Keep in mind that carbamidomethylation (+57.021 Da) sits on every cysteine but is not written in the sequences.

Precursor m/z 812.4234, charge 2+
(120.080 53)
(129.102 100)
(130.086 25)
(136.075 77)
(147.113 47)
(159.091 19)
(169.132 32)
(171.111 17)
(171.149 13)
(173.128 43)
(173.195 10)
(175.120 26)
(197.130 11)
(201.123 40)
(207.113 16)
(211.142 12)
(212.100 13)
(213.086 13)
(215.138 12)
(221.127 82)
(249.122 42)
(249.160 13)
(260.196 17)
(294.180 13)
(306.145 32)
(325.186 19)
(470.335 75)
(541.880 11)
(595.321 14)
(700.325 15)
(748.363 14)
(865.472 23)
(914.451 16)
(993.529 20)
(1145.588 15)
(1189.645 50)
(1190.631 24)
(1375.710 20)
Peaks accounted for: y1 at 147.113 | y8 at 865.472 | y9 at 993.529 | y11 at 1189.645 | y11++ at 595.321 | y13 at 1375.710 | b2 at 249.122 | b3 at 306.145 | y1-H2O at 129.102 | y1-NH3 at 130.086 | a2 at 221.127 | int(PVQ) at 325.186 | imm F at 120.080
Interpretation: TFGEPVQFLNGSLSK
Estimated confidence: 90%
Modifications: none | Theoretical neutral mass: 1622.8304 Da | Error: +1.1 ppm | Bonds covered: 6 of 14 | Species: Bacillus atrophaeus | Order not fixed by the main ion series: T1-F2, P5-V6, F8-S14

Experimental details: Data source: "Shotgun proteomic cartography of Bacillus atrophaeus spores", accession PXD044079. The sample was taken from Bacillus atrophaeus ATCC 9372. The digest was prepared with trypsin. Spectra from Q Exactive HF.